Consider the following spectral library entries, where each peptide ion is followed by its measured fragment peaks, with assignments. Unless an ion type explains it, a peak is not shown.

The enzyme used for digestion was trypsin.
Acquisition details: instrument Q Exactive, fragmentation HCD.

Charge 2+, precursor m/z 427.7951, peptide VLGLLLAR
(185.129 2) <int. LA>
(185.165 40) <a(2)>
(199.180 4) <int. LL-CO>
(213.160 11) <b(2)>
(227.176 3) <int. LL>
(229.131 6) <y(2)-NH3>
(246.157 4) <y(2)>
(270.182 7) <b(3)>
(284.197 20) <int. LGL>
(342.215 8) <y(3)-NH3>
(359.241 8) <y(3)>
(397.282 4) <int. LGLL>
(455.300 2) <y(4)-NH3>
(472.324 18) <y(4)>
(585.410 6) <y(5)>
(625.403 4) <y(6)-NH3>
(642.431 100) <y(6)>
(755.514 21) <y(7)>
Match probability: 0.99

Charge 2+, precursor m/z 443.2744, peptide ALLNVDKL
(185.129 100) <b(2)>
(243.171 18) <y(2)-NH3>
(260.197 81) <y(2)>
(327.205 18) <int. LNV>
(329.145 25) <int. NVD>
(343.200 14) <int. VDK>
(357.214 25) <y(3)-H2O>
(375.225 74) <y(3)>
(474.294 40) <y(4)>
(570.325 15) <y(5)-H2O>
(571.312 30) <y(5)-NH3>
(588.336 67) <y(5)>
(701.423 43) <y(6)>
Match probability: 0.99

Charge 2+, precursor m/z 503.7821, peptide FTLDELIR
(187.145 23) <int. TL-CO>
(197.129 29) <int. TL-H2O>
(201.123 24) <int. LD-CO>
(215.140 6) <int. TL>
(221.129 45) <a(2)>
(229.118 14) <int. LD>
(231.114 27) <b(2)-H2O>
(245.077 16) <int. DE>
(249.124 15) <b(2)>
(271.177 19) <y(2)-NH3>
(288.203 13) <y(2)>
(358.161 31) <int. LDE>
(401.286 28) <y(3)>
(471.244 5) <int. LDEL>
(530.331 72) <y(4)>
(645.358 77) <y(5)>
(758.442 100) <y(6)>
(859.489 47) <y(7)>
Match probability: 0.99